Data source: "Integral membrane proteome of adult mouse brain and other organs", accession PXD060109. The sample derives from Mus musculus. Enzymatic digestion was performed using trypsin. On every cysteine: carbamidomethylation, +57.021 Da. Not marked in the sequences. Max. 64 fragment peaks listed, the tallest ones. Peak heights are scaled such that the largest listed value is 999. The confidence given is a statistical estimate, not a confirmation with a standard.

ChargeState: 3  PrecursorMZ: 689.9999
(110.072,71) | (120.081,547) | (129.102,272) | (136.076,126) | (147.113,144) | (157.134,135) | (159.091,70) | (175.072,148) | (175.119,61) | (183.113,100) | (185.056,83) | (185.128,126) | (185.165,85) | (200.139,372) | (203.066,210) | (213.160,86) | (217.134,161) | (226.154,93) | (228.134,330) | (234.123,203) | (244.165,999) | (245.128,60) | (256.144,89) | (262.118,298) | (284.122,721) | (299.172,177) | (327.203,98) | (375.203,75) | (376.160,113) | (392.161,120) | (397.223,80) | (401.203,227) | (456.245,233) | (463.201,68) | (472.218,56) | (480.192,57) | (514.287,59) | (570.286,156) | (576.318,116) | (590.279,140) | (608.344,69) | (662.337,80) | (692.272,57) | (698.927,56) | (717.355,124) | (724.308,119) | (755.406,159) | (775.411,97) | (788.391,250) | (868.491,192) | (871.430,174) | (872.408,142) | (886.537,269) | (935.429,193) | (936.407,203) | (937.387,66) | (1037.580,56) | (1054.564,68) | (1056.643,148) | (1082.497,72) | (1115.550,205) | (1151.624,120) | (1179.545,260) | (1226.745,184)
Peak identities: y1 +K 147.11; y2 +P 244.17; y4 +PD 456.25; y5 +N 570.29; y6 +F 717.36; y7 +A 788.39; y8 +M(+15.99) 935.43; y9 +F 1082.50; y10 +P 1179.55; y10^2 590.28; b2 +DS 203.07; b4 +VV 401.20; b5 +L 514.29; y1-H2O 129.10; y2-H2O 226.15; b2-H2O 185.06; b3-H2O 284.12; b8-H2O 871.43; b8-NH3 872.41; b10-H2O 1115.55; a2 175.07; internal VL-CO 185.17; internal LN-CO 200.14; internal VL 213.16; internal PF-CO 217.13; internal LN 228.13; internal NF-CO 234.12; internal PF 245.13; internal NF 262.12; internal VLN 327.20; internal LNF 375.20; internal NFN 376.16; internal PFM(+15.99) 392.16; internal PFM(+15.99)A 463.20; internal M(+15.99)AFN 480.19; internal PFM(+15.99)AFN 724.31; imm F 120.08
Hits:
1) DSVVLNFNPFM(+15.99)AFNPDPK (99%)
PTMs: oxidation on M11
Chemical formula: C95H138N22O28S
Monoisotopic mass: 2066.9772 Da
Error: +0.3 ppm
Share of listed intensity explained: 72%
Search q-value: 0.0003
From protein: Carnitine O-palmitoyltransferase 2, mitochondrial (Cpt2, P52825)
Protein positions: 125-142
Measured neutral mass: 2066.978 Da
Residues whose order the peaks leave open: D1-S2, N6-N8, P15-D16